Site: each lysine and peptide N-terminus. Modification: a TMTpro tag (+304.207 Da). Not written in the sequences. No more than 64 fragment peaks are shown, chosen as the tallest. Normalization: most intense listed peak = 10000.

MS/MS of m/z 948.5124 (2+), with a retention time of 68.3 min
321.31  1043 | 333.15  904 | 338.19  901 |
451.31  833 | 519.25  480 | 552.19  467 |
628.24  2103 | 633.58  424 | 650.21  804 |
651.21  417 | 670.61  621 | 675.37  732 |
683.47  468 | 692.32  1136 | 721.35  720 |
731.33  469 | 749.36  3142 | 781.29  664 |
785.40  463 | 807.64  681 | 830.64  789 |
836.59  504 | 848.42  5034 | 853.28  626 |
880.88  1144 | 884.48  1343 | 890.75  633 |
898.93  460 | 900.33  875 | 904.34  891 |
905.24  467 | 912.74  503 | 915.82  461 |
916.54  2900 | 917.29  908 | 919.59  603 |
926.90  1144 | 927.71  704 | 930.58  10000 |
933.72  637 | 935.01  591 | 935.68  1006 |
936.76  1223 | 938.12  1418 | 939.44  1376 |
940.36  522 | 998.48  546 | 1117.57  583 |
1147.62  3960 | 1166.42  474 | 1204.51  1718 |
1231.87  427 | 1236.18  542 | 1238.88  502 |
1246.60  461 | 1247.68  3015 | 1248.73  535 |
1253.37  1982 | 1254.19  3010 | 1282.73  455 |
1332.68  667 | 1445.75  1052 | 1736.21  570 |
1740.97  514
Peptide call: DETVPENDQIK (0.99)
Theoretical neutral mass: 1895.0133 Da
Error: -1.6 ppm
Cleavages seen: 6 of 10
Organism: Mus musculus
Measured neutral mass: 1895.010 Da
Order not shown by the fragments: D1-T3, P5-N7
Peak annotations: y1 at 451.31, b3 at 650.21, b3 isotope at 651.21, y3-NH3 at 675.37, y3 at 692.32, a4 at 721.35, b4-H2O at 731.33, b4 at 749.36, y4 at 807.64, parent-H2O²⁺ at 939.44, y7 at 1147.62, b8 at 1204.51, y8 at 1246.60, b9 at 1332.68, b10 at 1445.75

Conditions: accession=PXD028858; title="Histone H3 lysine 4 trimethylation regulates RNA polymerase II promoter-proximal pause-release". The sample derives from Mus musculus. Recorded for this sample: strain: E14 embryonic stem cells, DPY30-mAID; material: cells; extract: immunoprecipitate; mixed conditions: vehicle (DMSO) 0 h and auxin 8 h; anti-RNA polymerase II and IgG control pull-downs. Enzyme: trypsin. MS instrument: Orbitrap Fusion Lumos | fragmentation: CID. MS2 resolution: low (0.5 m/z tolerance).